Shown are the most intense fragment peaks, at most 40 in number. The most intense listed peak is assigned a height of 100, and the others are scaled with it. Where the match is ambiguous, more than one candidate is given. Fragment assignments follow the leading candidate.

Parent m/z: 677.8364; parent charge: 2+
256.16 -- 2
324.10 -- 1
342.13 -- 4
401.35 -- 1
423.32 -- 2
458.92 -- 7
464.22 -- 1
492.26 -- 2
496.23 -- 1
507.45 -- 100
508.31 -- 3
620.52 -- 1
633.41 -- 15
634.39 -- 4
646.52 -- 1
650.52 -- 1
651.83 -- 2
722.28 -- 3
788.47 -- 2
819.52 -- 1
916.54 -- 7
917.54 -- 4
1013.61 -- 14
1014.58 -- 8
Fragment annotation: y3+ +TFR 423.32; y5+ +PL 633.41; y7+ +PE(+57.02) 916.54; y7++ 458.92; y8+ +P 1013.61; y8++ 507.45; b3+ +DPE 342.13; b6+ +PPE(+57.02) 722.28; y5+ 13C 634.39; y7+ 13C 917.54; y8+ 13C 1014.58
Putative IDs:
  DPEPPE(+57.02)PLTFR, 75%
Neutral mass: 1353.658 Da

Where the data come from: Species in the dataset: Mus musculus and Rattus norvegicus. Conditions of this sample: material: brain membrane fraction; treatment: affinity purification with anti-RTN4R; method: Orbitrap Elite, CID top10. The proteins were cleaved with trypsin. Expect fragment mass errors of up to 0.5 m/z.